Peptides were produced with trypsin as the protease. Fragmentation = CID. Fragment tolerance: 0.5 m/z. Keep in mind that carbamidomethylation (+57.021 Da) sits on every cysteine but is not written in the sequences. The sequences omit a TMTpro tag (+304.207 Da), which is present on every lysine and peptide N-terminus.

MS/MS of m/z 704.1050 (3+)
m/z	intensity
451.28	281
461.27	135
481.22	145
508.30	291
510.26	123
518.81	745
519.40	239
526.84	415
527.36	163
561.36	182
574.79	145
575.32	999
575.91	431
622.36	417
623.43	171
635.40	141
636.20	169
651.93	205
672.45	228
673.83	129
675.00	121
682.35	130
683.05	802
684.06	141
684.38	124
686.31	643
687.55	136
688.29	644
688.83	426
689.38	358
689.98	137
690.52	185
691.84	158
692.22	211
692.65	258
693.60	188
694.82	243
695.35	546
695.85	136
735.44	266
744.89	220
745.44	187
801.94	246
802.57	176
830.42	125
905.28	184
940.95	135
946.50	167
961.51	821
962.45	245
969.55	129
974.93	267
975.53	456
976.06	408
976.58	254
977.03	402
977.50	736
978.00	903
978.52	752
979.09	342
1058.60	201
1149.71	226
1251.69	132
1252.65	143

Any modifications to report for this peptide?
No modifications to list.

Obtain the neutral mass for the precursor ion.
2109.293 Da = 3 × (m/z − 1.00728).

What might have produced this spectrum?
1. KLGELPEINGK | very strong, 99%

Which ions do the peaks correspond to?
451.28 -> y1, 508.30 -> y2, 622.36 -> y3, 735.44 -> y4, 961.51 -> y6, 481.22 -> y6++, 518.81 -> b4++, 1149.71 -> b5, 575.32 -> b5++, 688.29 -> b7++, 744.89 -> b8++, 801.94 -> b9++, 830.42 -> b10++, 623.43 -> y3 isotope, 962.45 -> y6 isotope

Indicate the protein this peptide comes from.
Alpha-globin transcription factor CP2 (TFCP2, Q12800), residues 104 to 114.

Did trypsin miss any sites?
Missed after K1; count 1.